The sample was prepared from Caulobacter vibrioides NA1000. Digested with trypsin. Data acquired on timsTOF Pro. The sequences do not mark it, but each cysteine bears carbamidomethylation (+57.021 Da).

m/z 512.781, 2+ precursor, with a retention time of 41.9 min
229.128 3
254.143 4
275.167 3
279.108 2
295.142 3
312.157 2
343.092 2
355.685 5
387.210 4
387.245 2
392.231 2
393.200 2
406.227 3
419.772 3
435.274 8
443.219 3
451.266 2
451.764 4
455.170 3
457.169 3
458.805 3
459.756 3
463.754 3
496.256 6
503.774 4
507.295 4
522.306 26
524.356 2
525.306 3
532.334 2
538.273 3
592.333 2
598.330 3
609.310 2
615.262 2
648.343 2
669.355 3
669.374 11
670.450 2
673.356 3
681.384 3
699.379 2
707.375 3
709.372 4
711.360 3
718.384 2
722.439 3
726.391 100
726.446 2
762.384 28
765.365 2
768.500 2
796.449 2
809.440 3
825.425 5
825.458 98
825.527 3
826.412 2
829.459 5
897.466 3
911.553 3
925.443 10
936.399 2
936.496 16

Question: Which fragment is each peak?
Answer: 435.274: y3 | 503.774: p-H2O^2 | 522.306: y4 | 669.374: y5 | 709.372: y6-NH3 | 726.391: y6 | 825.458: y7 | 936.496: y8-NH3

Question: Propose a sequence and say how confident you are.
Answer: AQVGFSFLR [99%]

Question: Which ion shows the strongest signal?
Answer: Peak at m/z 726.391, assigned y6: the last 6 residues (GFSFLR), charge 1+.

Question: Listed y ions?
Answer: y3, y4, y5, y6 and y7.